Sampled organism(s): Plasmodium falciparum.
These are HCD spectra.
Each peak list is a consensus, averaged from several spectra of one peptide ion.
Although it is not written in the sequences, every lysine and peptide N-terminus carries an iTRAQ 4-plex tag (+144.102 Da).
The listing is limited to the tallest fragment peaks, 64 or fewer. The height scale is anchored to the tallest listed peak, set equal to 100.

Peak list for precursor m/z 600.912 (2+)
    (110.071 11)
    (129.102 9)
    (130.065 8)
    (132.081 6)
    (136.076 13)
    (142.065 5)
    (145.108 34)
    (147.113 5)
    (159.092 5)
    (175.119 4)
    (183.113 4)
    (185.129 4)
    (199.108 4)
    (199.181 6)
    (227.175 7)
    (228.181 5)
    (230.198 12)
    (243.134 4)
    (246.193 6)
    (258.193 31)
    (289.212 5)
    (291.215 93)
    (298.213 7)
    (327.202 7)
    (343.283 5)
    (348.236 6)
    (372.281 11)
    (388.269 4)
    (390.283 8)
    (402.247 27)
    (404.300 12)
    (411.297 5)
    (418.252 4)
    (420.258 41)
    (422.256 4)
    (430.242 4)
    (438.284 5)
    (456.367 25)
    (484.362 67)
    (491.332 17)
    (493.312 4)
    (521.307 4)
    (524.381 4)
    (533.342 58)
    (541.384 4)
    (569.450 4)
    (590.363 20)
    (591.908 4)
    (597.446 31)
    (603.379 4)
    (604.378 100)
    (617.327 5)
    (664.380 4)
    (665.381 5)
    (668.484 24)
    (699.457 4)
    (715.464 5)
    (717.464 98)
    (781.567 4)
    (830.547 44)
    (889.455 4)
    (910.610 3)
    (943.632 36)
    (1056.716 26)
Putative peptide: LLILALEK
ID confidence: 0.99
PTMs: only the fixed ones
Molecular formula: C52[13C]6H105N11[15N]2O13
Explained intensity: 75%
Stretches of unproven order: none
Fragment assignments:
m/z 145.108: whole tag
m/z 185.129: internal LA
m/z 199.181: internal LI-CO
m/z 227.175: internal LI
m/z 230.198: a1
m/z 243.134: internal LE
m/z 258.193: b1
m/z 291.215: y1
m/z 298.213: internal ILA
m/z 343.283: a2
m/z 402.247: y2-H2O
m/z 411.297: internal LILA
m/z 420.258: y2
m/z 456.367: a3
m/z 484.362: b3
m/z 533.342: y3
m/z 569.450: a4
m/z 591.908: parent-H2O^2+
m/z 597.446: b4
m/z 604.378: y4
m/z 668.484: b5
m/z 699.457: y5-H2O
m/z 717.464: y5
m/z 781.567: b6
m/z 830.547: y6
m/z 910.610: b7
m/z 943.632: y7